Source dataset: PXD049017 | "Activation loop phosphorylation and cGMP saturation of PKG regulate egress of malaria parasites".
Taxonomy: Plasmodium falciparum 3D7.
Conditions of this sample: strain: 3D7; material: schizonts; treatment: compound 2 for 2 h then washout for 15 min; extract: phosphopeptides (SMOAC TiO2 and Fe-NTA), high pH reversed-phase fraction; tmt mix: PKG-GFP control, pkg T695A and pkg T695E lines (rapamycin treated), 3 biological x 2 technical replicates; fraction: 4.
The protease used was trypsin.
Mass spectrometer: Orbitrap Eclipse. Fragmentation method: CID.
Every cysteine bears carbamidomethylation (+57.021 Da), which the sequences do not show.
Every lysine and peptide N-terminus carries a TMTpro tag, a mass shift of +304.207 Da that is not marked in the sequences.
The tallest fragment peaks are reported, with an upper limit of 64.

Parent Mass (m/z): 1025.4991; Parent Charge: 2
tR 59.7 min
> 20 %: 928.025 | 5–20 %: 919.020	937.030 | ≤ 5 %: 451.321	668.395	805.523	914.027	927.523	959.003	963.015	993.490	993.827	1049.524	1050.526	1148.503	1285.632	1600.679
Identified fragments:
- 451.321: y1 +K
- 805.523: y4 +PTR
- 668.395: b3 +SYL
Proposed sequence: SYLS(ph)NES(ph)PTRK
P(correct): 80%
Lower-ranked matches: S(ph)YLSNES(ph)PTRK 5%; anything else 15%